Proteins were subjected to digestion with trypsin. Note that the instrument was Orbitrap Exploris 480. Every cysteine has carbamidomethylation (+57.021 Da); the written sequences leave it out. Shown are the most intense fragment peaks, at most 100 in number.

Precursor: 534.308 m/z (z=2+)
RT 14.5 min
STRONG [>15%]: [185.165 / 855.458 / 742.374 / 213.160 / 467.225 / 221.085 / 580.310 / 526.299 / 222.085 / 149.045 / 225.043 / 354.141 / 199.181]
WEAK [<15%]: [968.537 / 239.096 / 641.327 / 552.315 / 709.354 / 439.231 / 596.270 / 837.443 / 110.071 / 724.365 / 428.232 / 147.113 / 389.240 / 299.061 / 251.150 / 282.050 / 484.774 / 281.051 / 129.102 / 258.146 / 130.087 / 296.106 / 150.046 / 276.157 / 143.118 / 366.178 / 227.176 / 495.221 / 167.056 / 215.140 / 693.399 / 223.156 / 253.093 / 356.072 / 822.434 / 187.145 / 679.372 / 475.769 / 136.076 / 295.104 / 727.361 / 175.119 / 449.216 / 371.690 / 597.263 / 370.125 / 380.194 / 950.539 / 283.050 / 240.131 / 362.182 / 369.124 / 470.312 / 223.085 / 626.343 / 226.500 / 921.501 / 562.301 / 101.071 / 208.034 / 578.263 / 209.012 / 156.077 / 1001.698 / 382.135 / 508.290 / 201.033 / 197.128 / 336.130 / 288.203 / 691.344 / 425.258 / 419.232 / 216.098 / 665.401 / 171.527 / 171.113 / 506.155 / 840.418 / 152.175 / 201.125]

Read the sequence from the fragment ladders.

Precursor neutral mass is 1066.601 Da (m/z 534.308, charge state 2+).

Beginning at water plus a proton (19.018), read the y ions from the C-terminus:
y1 147.113: +128.095 = K
y2 276.157: +129.044 = E
y3 389.240: +113.083 = L/I
y4 526.299: +137.059 = H
y5 641.327: +115.028 = D
y6 742.374: +101.047 = T
y7 855.458: +113.084 = L/I
y8 968.537: +113.079 = L/I
Last y ion to whole peptide (MH+): 99.07 = V

From a start of one proton (1.007), the b ions read from the N-terminal end:
b2 213.160: +212.153 = a gap that may be L/I + V (this step gives no order)
b? 679.372: +466.212 = an open gap
b? 921.501: +242.129 = a gap that may be E + L/I, or K + N (this step gives no order)
Final b -> MH+ less water: 128.10 = K

The peptide comes out as VLITDHIEK, calculated mass 1066.602 Da. These steps cannot tell L from I.

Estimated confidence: high
Annotation:
mz,ion
147.113,y1
276.157,y2
389.240,y3
526.299,y4
641.327,y5
742.374,y6
371.690,y6^2
855.458,y7
428.232,y7^2
968.537,y8
484.774,y8^2
213.160,b2
679.372,b6
921.501,b8
129.102,y1-H2O
130.087,y1-NH3
258.146,y2-H2O
508.290,y4-H2O
724.365,y6-H2O
837.443,y7-H2O
950.539,y8-H2O
475.769,y8-H2O^2
185.165,a2
187.145,int IT-CO
197.128,int IT-H2O
199.181,int LI-CO
215.140,int IT
223.156,int HI-CO
227.176,int LI
251.150,int HI
253.093,int DH
336.130,int TDH-H2O
354.141,int TDH
362.182,int HIE-H2O
366.178,int DHI
380.194,int HIE
467.225,int ITDH
495.221,int DHIE
110.071,imm H